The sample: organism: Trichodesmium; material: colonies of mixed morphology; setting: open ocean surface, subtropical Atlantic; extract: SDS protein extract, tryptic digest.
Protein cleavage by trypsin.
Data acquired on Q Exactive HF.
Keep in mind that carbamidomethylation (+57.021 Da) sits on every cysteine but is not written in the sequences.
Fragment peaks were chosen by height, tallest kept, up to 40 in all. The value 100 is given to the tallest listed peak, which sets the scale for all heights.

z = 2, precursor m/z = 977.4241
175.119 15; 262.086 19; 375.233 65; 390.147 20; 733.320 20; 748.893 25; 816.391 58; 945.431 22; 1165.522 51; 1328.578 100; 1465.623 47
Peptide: NM(+15.99)AGVHYFTDYYDSVR
Assignment confidence: 0.90
Not ruled out: -
Molecular formula: C87H120N22O28S
Calculated mass: 1952.8363 Da
Mass error: -1.4 ppm
Order not fixed by the main ion series: N1-M2, A3-G4, F8-V15
Explained peaks:
ion	m/z
y1	175.119
y9	1165.522
y10	1328.578
y11	1465.623
y11++	733.320
b2	262.086
b4	390.147
prec-CH4SO++	945.431